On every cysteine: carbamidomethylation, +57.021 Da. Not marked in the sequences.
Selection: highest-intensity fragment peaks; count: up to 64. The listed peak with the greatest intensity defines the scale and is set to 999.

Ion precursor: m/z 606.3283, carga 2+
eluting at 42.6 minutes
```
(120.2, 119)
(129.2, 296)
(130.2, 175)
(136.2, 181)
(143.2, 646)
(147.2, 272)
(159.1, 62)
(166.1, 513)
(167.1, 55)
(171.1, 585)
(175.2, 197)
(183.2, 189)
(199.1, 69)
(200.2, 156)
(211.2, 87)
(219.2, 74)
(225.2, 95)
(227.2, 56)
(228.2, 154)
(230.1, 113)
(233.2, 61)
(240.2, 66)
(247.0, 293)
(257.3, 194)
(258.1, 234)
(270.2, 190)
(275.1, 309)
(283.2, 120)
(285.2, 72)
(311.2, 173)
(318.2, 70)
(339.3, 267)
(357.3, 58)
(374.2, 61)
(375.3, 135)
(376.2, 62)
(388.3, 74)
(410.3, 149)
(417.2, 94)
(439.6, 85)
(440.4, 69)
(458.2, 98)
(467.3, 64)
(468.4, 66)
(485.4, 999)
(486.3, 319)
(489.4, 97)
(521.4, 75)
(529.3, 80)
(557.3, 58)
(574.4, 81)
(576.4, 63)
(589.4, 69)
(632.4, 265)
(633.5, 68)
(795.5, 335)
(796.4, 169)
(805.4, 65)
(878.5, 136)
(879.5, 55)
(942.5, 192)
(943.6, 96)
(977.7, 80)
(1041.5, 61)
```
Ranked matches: {"AVVM[Oxidation]YFPIQK": 0.99}
Mods: oxidation on M4
Chemical formula: C58H90N12O14S
Calculated monoisotopic mass: 1210.6420 Da
Mass error: +0.0 ppm
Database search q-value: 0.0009
Assigned peaks: 147.2 (y1 +K), 275.1 (y2 +Q), 388.3 (y3 +I), 485.4 (y4 +P), 632.4 (y5 +F), 795.5 (y6 +Y), 942.5 (y7 +M[Oxidation]), 1041.5 (y8 +V), 521.4 (y8++), 171.1 (b2 +AV), 270.2 (b3 +V), 417.2 (b4 +M[Oxidation]), 129.2 (y1-H2O), 257.3 (y2-H2O), 258.1 (y2-NH3), 467.3 (y4-H2O), 468.4 (y4-NH3), 143.2 (a2), 120.2 (imm. F), 136.2 (imm. Y), 486.3 (y4 isotope), 633.5 (y5 isotope), 796.4 (y6 isotope), 943.6 (y7 isotope)

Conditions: The sample was prepared from Flavobacterium sp. 316. Experimental condition: strain: DSM2064 (UW101); treatment: phosphate replete; dose: 1.4 mM KH2PO4; medium: Minimal A medium with glucose. Cleavage enzyme: trypsin. Tandem mass spectra were obtained on Orbitrap Fusion ETD. Fragment tolerance: 0.5 m/z.